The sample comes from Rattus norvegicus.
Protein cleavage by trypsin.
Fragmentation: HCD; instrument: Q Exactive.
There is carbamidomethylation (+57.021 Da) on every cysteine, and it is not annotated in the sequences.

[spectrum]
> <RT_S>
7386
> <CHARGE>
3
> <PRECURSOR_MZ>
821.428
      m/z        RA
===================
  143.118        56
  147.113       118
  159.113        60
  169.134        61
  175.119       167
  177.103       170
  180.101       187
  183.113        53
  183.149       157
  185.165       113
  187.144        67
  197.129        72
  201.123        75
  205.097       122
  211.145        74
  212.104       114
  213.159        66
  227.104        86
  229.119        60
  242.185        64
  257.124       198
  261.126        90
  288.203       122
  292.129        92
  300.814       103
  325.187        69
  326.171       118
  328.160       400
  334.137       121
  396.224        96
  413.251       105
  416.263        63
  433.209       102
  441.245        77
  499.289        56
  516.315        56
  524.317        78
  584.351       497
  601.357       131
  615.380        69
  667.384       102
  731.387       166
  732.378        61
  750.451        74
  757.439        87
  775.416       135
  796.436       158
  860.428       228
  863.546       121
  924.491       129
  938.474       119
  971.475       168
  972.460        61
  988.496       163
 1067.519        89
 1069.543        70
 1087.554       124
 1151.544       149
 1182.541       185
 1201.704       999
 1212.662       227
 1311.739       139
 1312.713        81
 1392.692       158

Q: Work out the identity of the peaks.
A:
175.12,y_1
288.20,y_2
416.26,y_3
584.35,y_5
731.39,y_6
860.43,y_7
988.50,y_8
1151.54,y_9
242.19,b_2
750.45,b_7
863.55,b_8
1212.66,b_11
1311.74,b_12
667.38,y_6-CH4SO
796.44,y_7-CH4SO
924.49,y_8-CH4SO
971.48,y_8-NH3
1087.55,y_9-CH4SO

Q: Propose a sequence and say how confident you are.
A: LKPNPSLLFSDVYQEM(+15.99)PAQLR
Confidence: 99%
Likely co-fragmented peptide: GFEVVYM(+15.99)TEPIDEYCVQQLK (3+), giving y_1 147.11, b_2 205.10, b_3 334.14, b_4 433.21, y_4 516.32, y_5 615.38, y_6 775.42, y_7 938.47, y_8 1067.52, y_9 1182.54, y_11 1392.69